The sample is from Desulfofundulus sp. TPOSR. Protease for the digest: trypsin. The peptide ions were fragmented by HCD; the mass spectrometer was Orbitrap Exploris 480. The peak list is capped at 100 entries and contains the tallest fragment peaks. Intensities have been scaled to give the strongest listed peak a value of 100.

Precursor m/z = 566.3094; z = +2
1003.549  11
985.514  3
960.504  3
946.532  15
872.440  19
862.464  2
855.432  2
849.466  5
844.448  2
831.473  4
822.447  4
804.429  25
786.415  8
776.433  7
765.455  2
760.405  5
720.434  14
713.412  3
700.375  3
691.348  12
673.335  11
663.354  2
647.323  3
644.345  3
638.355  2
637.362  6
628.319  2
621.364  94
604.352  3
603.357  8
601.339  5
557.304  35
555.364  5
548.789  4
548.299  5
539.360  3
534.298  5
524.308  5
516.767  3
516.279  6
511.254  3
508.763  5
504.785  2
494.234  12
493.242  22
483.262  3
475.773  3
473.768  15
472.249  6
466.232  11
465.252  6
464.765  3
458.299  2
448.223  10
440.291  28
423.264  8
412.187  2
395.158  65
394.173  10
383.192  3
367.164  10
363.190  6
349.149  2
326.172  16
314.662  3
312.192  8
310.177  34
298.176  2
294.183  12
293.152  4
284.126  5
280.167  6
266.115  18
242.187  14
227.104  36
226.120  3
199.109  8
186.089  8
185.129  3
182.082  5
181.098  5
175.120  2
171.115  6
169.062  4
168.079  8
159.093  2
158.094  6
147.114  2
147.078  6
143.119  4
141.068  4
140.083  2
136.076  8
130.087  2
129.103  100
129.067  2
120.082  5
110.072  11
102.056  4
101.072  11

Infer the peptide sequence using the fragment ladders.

Neutral precursor mass: 1130.604 Da, from m/z 566.3094 at charge 2+.

Start at 19.018 (water plus a proton) and follow the y series from the C-terminus:
y1 182.082: +163.064 = Y
y2 310.177: +128.095 = K
y3 423.264: +113.087 = L/I
y4 524.308: +101.044 = T
y5 621.364: +97.056 = P
y6 720.434: +99.070 = V
y7 849.466: +129.032 = E
y8 946.532: +97.066 = P
y9 1003.549: +57.017 = G
Gap between the last y ion and the whole peptide (MH+): 128.06 = Q

For the b series, read from the N-terminus and start from a proton (1.007):
b2 186.089: +185.082 = a gap consistent with A + N, or G + Q
b4 412.187: +226.098 = a gap consistent with E + P
b5 511.254: +99.067 = V
b? 822.447: +311.193 = a gap, not read here
What is left from the last b ion to MH+ less water: 291.15 = a gap consistent with K + Y

The matched sequence, QGPEVPTLKY, has a theoretical mass of 1130.597 Da. The steps do not tell L from I, so the letters chosen there are not shown by the ladders.

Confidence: 99%
Identified fragments: 621.364 y5; 395.158 b4-NH3; 227.104 int(PE); 557.304 parent-H2O++; 310.177 y2; 440.291 int(PTLK); 804.429 b8-H2O; 493.242 b5-H2O; 266.115 b3-NH3; 326.172 int(PEV); 946.532 y8; 473.768 y8++; 242.187 int(LK); 720.434 y6; 494.234 b5-NH3; 691.348 b7-H2O; 294.183 int(PTL-H2O); 101.072 a1; 1003.549 y9; 394.173 b4-H2O; 199.109 int(PT); 168.079 b2-H2O; 136.076 imm(Y); 186.089 b2; 423.264 y3; 312.192 int(PTL); 603.357 y5-H2O; 158.094 a2; 171.115 int(PT-CO); 280.167 int(VPT-H2O); 465.252 y8-NH3++; 637.362 int(PEVPTL); 181.098 int(PT-H2O); 182.082 y1; 849.466 y7; 284.126 int(GPE); 524.308 y4; 169.062 b2-NH3; 293.152 y2-NH3; 102.056 imm(E); 831.473 y7-H2O; 822.447 b8; 464.765 y8-H2O++; 483.262 a5; 511.254 b5; 475.773 b9++; 383.192 int(GPEV); 298.176 int(VPT); 412.187 b4